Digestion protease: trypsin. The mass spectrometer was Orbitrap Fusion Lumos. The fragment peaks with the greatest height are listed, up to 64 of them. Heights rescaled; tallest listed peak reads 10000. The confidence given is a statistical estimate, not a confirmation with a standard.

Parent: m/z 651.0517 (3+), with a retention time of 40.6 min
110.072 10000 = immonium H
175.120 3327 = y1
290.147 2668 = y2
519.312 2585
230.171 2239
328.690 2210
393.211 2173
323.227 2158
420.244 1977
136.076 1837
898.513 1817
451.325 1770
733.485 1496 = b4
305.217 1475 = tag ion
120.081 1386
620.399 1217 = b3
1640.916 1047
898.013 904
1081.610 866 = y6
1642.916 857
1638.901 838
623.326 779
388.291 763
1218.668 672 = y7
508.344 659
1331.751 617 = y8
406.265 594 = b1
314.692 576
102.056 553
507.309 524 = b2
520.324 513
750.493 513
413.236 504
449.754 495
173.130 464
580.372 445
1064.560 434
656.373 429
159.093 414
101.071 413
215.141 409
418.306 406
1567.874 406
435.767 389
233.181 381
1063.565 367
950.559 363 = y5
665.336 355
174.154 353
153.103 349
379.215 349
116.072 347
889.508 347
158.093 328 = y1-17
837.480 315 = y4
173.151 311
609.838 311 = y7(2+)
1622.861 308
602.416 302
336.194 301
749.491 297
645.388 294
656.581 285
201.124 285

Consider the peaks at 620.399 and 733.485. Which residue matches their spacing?
The two peaks differ by 113.086; this matches leucine or isoleucine (L/I), residue mass 113.084.

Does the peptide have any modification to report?
Yes. To report: a TMTpro tag on the N-terminus and a TMTpro tag on K8.

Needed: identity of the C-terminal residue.
Residue: arginine (R).

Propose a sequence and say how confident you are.
  (tmtpro)-TTLLHMLK(tmtpro)DDR - firm, 99%